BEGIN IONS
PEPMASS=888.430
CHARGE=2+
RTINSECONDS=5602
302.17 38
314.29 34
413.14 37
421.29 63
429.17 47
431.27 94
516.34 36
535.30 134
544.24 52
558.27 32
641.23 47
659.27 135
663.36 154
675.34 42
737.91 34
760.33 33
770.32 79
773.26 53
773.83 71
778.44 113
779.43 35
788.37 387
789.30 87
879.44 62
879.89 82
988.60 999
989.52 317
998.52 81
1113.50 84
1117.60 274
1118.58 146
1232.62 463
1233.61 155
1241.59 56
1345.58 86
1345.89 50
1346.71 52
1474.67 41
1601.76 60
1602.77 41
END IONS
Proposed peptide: MVAELDEPLDQNFVR
Probability correct: 0.99
Modifications: none; Elemental formula: C77H122N20O26S; Theoretical neutral mass: 1774.8560 Da
Fragment ions: y3 = 421.29, y4 = 535.30, y5 = 663.36, y6 = 778.44, y8 = 988.60, y9 = 1117.60, y10 = 1232.62, y11 = 1345.58, y12^2 = 737.91, y13^2 = 773.26, b3 = 302.17, b4 = 431.27, b5 = 544.24, b6 = 659.27, b7 = 788.37, b9 = 998.52, b10 = 1113.50, b11 = 1241.59, b14 = 1601.76, b4-H2O = 413.14, b6-H2O = 641.23, b7-H2O = 770.32, a5 = 516.34, p-H2O^2 = 879.44, y6+i = 779.43, b7+i = 789.30, y8+i = 989.52, y9+i = 1118.58, y10+i = 1233.61, b14+i = 1602.77

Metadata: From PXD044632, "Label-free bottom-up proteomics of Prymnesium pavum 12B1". Organism: Prymnesium parvum. The sample: strain: 12B1; material: lyophilized cell pellet; extract: tryptic peptides (urea/SDS lysate). Proteolysis was carried out with trypsin. Note that the data were acquired on Orbitrap Fusion with CID fragmentation. Fragment m/z values are accurate only to about 0.5.